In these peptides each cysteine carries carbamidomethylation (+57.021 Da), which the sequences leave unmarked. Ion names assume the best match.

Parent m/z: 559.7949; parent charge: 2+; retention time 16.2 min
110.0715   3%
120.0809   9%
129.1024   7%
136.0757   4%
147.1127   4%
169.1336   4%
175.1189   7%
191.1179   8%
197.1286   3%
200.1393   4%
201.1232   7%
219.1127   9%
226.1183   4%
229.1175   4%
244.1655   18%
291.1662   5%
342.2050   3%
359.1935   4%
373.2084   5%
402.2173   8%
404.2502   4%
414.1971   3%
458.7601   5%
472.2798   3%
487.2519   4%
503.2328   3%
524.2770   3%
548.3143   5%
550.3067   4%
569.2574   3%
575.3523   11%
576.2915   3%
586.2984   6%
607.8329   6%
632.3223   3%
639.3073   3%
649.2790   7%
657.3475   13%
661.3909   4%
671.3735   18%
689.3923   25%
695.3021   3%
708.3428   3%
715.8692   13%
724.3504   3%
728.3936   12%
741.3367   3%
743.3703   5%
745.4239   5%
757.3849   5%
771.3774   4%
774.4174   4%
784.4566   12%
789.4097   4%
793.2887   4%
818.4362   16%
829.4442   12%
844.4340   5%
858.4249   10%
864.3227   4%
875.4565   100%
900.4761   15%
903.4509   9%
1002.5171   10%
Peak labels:
244.1655 y(2)
900.4761 y(9)
657.3475 y(6)
829.4442 y(8)
728.3936 y(7)
219.1127 b(2)
120.0809 Imm-F
191.1179 a(2)
129.1024 y(1)-18
743.3703 b(8)-17
359.1935 y(3)
147.1127 y(1)
472.2798 y(4)
414.1971 int ANLD
ID: FAATAANLDPK
Posterior probability: 0.99
Chemical formula: C50H79N13O16
Precursor mass error: -1.4 ppm
Explained intensity: 23%
Cleavages seen: 8 of 10
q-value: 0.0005
Protein: Glucosidase II subunit alpha (PPAR00522_LOCUS7393, A0A7S0UX36)
Location: 548-558
Measured neutral mass: 1117.575 Da
Order not fixed by the main ion series: F1-A2, A6-N7

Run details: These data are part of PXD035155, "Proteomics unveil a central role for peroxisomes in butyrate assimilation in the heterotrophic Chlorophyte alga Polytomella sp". Taxon: Polytomella sp. SAG 198.80. Experimental condition: strain: SAG 198.80; material: cells; medium: HAP medium with acetate (1 gC/L); time: exponential growth phase. Proteins were cut into peptides with trypsin. These spectra were measured on Q Exactive HF.